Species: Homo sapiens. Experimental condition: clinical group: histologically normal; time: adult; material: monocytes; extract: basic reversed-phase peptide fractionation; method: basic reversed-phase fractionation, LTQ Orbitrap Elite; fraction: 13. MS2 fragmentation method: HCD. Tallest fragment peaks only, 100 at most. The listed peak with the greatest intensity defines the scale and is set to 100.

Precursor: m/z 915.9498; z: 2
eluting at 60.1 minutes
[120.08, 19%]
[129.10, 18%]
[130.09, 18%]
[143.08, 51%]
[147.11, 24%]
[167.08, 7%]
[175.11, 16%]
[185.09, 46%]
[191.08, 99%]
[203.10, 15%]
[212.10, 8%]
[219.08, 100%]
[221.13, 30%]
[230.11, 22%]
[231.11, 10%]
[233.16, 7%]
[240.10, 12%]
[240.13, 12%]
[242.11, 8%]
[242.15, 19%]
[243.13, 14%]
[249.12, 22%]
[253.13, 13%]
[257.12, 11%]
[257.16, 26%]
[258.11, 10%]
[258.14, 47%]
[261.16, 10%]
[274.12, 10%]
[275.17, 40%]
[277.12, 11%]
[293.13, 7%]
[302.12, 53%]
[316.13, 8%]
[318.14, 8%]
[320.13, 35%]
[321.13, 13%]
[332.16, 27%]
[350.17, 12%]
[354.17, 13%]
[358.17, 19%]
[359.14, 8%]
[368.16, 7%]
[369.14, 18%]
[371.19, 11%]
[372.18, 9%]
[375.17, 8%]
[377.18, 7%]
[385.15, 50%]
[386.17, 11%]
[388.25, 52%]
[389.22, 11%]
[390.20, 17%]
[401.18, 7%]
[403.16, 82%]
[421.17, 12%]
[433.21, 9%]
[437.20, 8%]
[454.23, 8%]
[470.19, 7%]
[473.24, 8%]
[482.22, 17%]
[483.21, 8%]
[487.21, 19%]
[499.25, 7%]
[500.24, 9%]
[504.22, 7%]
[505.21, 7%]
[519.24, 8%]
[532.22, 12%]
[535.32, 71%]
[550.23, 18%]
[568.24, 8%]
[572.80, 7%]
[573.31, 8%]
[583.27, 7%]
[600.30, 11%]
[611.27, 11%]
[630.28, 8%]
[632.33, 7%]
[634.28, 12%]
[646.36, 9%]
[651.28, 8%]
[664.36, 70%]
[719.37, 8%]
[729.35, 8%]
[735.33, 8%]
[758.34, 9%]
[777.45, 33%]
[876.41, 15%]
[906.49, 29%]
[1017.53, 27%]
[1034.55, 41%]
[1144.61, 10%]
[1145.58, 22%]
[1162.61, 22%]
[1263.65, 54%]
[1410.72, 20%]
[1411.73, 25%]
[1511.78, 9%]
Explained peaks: 147.11 y1 +K | 275.17 y2 +Q | 388.25 y3 +L | 535.32 y4 +F | 664.36 y5 +E | 777.45 y6 +I | 906.49 y7 +E | 1034.55 y8 +Q | 1162.61 y9 +Q | 1263.65 y10 +T | 632.33 y10(2+) | 1410.72 y11 +F | 1511.78 y12 +T | 219.08 b2 +SM | 320.13 b3 +T | 421.17 b4 +T | 568.24 b5 +F | 129.10 y1-H2O | 130.09 y1-NH3 | 257.16 y2-H2O | 258.14 y2-NH3 | 646.36 y5-H2O | 1017.53 y8-NH3 | 1145.58 y9-NH3 | 572.80 y9-H2O(2+) | 302.12 b3-H2O | 403.16 b4-H2O | 550.23 b5-H2O | 651.28 b6-H2O | 191.08 a2 | 175.11 internal-TT-CO | 185.09 internal-TT-H2O | 203.10 internal-TT | 212.10 internal-TQ-H2O | 221.13 internal-TF-CO | 230.11 internal-TQ | 231.11 internal-TF-H2O | 233.16 internal-FL-CO | 240.10 internal-QE-H2O | 242.15 internal-LQ | 243.13 internal-EI | 249.12 internal-TF | 257.12 internal-QQ | 258.11 internal-QE | 261.16 internal-FL | 277.12 internal-EF | 332.16 internal-TTF-H2O | 350.17 internal-TTF | 354.17 internal-EIE-H2O | 358.17 internal-TQQ | 368.16 internal-QQE-H2O | 371.19 internal-QEI | 372.18 internal-EIE | 377.18 internal-FTQ | 386.17 internal-QQE | 389.22 internal-FLQ | 390.20 internal-IEF | 487.21 internal-TQQE | 499.25 internal-QQEI | 500.24 internal-QEIE | 519.24 internal-EIEF | 120.08 immonium F | 573.31 y9-H2O(2+) M+1 | 1411.73 y11 M+1
Shortlist:
1) SMTTFTQQEIEFLQK, probability 99%
Modifications: none
Monoisotopic mass: 1829.8870 Da
Precursor mass error: -1.0 ppm
Explained intensity: 79%
From protein: Arf-GAP domain and FG repeat-containing protein 1 (AGFG1, P52594)